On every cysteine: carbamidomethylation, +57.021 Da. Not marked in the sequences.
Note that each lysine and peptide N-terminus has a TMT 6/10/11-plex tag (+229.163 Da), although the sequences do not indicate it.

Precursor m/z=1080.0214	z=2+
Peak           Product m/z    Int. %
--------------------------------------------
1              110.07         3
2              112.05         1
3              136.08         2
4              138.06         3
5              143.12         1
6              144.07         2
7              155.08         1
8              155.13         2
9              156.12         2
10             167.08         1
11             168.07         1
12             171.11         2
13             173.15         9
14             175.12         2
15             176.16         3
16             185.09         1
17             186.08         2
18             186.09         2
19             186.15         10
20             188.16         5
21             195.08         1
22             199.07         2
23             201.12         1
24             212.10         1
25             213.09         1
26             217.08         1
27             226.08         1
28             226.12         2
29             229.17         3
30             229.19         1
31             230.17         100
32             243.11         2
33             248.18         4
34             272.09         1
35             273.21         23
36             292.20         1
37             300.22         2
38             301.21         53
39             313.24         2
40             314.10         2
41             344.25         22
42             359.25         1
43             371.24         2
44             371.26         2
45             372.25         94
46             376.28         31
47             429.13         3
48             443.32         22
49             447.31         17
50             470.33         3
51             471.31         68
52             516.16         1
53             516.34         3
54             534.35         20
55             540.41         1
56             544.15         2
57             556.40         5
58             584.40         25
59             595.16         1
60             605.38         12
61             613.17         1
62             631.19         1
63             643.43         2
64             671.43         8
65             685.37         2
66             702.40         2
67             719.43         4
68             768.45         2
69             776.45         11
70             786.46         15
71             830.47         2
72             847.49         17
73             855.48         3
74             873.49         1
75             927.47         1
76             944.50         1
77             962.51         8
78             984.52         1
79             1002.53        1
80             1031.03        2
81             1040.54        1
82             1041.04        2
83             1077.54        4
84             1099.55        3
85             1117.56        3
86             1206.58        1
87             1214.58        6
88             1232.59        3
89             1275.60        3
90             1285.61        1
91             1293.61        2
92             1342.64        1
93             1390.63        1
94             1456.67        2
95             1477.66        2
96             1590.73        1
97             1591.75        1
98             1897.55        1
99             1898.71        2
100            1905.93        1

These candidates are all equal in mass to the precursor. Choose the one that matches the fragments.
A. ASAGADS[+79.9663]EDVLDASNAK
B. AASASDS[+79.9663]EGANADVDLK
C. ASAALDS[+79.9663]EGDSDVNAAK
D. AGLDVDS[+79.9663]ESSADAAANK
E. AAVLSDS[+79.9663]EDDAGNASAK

E, which is AAVLSDS[+79.9663]EDDAGNASAK. Count the b and y ions that match: 4 for A, 3 for B, 3 for C, 3 for D and 16 for E.

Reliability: very strong
Matched peaks:
143.12  AV-CO internal
171.11  AV internal
186.09  NA internal
201.12  LS internal
230.17  tag ion
243.11  AGN internal
273.21  a_1
301.21  b_1
344.25  a_2
359.25  y_1-NH3
372.25  b_2
376.28  y_1
443.32  a_3
447.31  y_2
471.31  b_3
516.34  y_3-H2O
534.35  y_3
556.40  a_4
584.40  b_4
605.38  y_4
643.43  a_5
671.43  b_5
702.40  y_5-NH3
719.43  y_5
768.45  b_6-H2O
776.45  y_6
786.46  b_6
830.47  y_7-NH3
847.49  y_7
855.48  b_7-H3PO4
944.50  y_8-H2O
962.51  y_8
984.52  b_8-H3PO4
1031.03  parent-H3PO4^2+
1077.54  y_9
1099.55  b_9-H3PO4
1206.58  y_10
1214.58  b_10-H3PO4
1275.60  y_11-H3PO4
1285.61  b_11-H3PO4
1342.64  b_12-H3PO4
1390.63  y_12-H3PO4
1456.67  b_13-H3PO4
1477.66  y_13-H3PO4